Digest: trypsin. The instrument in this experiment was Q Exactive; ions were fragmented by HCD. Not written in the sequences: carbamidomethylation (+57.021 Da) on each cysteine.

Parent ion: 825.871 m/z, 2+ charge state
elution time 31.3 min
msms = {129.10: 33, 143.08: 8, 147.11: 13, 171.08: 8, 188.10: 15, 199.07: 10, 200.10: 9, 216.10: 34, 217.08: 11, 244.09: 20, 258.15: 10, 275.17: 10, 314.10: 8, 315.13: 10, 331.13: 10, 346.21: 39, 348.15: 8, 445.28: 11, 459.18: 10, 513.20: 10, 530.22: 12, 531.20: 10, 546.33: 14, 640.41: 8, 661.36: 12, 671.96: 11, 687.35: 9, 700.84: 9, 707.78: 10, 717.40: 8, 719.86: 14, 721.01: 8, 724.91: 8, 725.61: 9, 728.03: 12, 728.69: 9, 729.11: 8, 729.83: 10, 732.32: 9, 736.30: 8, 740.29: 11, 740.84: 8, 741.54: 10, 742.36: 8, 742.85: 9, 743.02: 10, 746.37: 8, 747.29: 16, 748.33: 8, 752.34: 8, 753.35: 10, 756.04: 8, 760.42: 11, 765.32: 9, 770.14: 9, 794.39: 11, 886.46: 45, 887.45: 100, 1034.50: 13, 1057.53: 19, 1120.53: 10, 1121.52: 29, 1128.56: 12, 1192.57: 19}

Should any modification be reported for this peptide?
Yes, the peptide has oxidation on M7 and deamidation on N10.

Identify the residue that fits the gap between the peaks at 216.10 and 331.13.
That is a gap of 115.03, so it matches aspartate (D) (residue mass 115.03).

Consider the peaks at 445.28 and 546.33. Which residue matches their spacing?
The distance between the peaks is 101.05, which fits the residue mass of threonine (T), 101.05.

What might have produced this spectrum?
{"NTDQASM(+15.99)PEN(+0.98)TVAQK": "99%"}

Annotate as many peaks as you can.
129.10 y1-H2O | 147.11 y1 | 188.10 a2 | 199.07 b2-NH3 | 200.10 internal-QA | 216.10 b2 | 217.08 internal-TD | 244.09 internal-DQ | 258.15 y2-NH3 | 275.17 y2 | 314.10 b3-NH3 | 315.13 internal-DQA | 331.13 b3 | 346.21 y3 | 445.28 y4 | 513.20 b5-NH3 | 530.22 b5 | 546.33 y5 | 661.36 y6 | 887.45 y8 | 1034.50 y9 | 1057.53 y10-CH4SO | 1121.52 y10 | 1128.56 y11-CH4SO | 1192.57 y11

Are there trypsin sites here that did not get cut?
Missed cleavages: none.